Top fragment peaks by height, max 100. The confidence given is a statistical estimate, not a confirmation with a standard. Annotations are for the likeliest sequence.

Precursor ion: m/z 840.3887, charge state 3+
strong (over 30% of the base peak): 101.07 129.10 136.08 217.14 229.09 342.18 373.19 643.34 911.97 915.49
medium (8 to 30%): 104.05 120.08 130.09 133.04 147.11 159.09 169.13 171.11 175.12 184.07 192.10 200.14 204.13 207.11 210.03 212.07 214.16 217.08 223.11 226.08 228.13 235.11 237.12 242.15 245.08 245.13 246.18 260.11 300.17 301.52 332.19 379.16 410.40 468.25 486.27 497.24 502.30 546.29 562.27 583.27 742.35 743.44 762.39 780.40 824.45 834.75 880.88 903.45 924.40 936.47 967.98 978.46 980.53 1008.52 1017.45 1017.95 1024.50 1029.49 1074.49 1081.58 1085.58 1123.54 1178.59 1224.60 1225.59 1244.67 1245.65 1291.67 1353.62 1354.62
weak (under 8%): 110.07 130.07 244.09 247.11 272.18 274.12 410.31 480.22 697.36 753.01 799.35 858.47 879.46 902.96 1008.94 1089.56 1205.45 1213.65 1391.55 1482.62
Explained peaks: 147.11 [y1 +K]; 246.18 [y2 +V]; 546.29 [y5 +GEN]; 643.34 [y6 +P]; 780.40 [y7 +H]; 879.46 [y8 +V]; 1008.52 [y9 +E]; 1123.54 [y10 +D]; 562.27 [y10(2+)]; 1224.60 [y11 +T]; 1353.62 [y12 +E]; 799.35 [y14(2+) +DE]; 880.88 [y15(2+) +Y]; 924.40 [y16(2+) +S]; 1017.45 [y17(2+) +W]; 245.13 [b2 +IM]; 373.19 [b3 +Q]; 486.27 [b4 +L]; 129.10 [y1-18]; 130.09 [y1-17]; 762.39 [y7-18]; 1008.94 [y17-17(2+)]; 742.35 [b6-17]; 217.14 [a2]; 497.24 [int. PGENV]; 101.07 [imm. Q]; 104.05 [imm. M]; 110.07 [imm. H]; 136.08 [imm. Y]; 159.09 [imm. W]; 1017.95 [y17(2+) 13C]; 1354.62 [y12 13C]
Likeliest peptide: IMQLWSYDEETDEVHPGENVK
Estimated probability: 0.99
Other contenders: -
Elemental formula: C110H163N27O39S | Theoretical neutral mass: 2518.1322 Da | Explained intensity: 40% | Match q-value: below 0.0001 | Protein: Tr-type G domain-containing protein (DPMN_181602, A0A9D4DE13) | Position in protein: 405-425 | Residues whose order the peaks leave open: I1-M2, D8-E9, G17-N19

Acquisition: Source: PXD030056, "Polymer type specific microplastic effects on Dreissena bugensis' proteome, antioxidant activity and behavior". Sample source (organism): Dreissena rostriformis bugensis. Recorded for this sample: material: digestive gland. The proteins had been digested by trypsin. Mass spectrometer: Q Exactive HF-X.